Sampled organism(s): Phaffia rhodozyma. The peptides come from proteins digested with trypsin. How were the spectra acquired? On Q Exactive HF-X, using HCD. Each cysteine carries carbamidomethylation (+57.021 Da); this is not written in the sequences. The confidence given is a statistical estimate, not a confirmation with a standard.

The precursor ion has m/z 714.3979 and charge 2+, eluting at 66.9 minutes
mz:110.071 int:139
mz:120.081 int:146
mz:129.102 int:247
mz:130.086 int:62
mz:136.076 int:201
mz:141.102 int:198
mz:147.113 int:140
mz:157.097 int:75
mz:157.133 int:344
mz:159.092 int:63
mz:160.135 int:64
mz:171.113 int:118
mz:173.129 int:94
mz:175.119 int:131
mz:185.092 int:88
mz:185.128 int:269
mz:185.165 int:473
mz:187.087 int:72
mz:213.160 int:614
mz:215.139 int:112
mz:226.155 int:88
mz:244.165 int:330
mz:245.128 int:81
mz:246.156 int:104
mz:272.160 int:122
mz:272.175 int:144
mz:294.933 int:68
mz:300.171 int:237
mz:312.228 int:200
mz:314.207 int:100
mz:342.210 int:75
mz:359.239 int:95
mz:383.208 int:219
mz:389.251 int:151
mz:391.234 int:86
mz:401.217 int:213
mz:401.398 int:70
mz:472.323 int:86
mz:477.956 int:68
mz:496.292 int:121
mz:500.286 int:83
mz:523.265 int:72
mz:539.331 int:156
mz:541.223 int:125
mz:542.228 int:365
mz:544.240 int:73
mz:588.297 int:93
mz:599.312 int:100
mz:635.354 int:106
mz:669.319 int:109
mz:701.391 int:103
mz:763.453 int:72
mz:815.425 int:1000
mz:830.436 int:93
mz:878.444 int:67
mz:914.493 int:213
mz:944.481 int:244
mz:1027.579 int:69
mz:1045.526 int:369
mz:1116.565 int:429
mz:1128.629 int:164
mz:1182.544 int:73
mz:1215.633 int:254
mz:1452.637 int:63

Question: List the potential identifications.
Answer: LVVATNENDILAR 99%

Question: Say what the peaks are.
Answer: 175.119 = y1, 185.165 = a2, 213.160 = b2, 246.156 = y2, 272.160 = VAT internal, 312.228 = b3, 342.210 = y3-17, 359.239 = y3, 472.323 = y4, 523.265 = y9(2+), 599.312 = y11-18(2+), 701.391 = y6, 830.436 = y7, 944.481 = y8, 1045.526 = y9, 1116.565 = y10, 1215.633 = y11

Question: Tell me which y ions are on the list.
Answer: y1, y2, y3, y4, y6, y7, y8, y9, y10 and y11.